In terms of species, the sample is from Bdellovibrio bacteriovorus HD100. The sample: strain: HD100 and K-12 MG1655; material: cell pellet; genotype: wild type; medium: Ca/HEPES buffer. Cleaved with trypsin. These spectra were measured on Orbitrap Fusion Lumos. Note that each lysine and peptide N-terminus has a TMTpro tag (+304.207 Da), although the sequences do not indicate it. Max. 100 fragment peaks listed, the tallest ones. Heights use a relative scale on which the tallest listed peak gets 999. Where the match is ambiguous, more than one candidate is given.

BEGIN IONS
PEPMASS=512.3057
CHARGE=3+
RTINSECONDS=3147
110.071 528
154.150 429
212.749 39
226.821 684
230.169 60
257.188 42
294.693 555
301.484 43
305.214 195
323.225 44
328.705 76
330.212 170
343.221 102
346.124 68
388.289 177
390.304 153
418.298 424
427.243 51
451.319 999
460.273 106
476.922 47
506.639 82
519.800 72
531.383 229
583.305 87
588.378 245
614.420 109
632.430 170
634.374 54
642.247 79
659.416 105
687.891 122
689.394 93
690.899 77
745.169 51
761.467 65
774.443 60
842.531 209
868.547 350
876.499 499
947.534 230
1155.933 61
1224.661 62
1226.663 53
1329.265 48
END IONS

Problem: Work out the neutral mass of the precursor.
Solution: Evaluating 3 × (m/z − 1.00728) gives 1533.895 Da.

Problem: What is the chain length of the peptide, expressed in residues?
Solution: 8 residues long.

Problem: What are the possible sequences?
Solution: ILTEDAHK
Conf.: 99%

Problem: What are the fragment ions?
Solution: 110.071 immonium H; 294.693 y2 2+; 305.214 tag ion; 330.212 y3 2+; 346.124 int TED; 390.304 a1; 418.298 b1; 451.319 y1; 531.383 b2; 588.378 y2; 614.420 b3-H2O; 632.430 b3; 659.416 y3; 761.467 b4; 774.443 y4; 876.499 b5; 947.534 b6

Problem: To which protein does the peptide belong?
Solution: Replication-associated recombination protein A (Bd0869, Q6MPI4), residues 201 to 208.

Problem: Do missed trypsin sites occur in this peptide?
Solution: It has none.

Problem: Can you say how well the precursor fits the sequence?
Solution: Against the calculated m/z of 512.3077, the error is -3.9 ppm.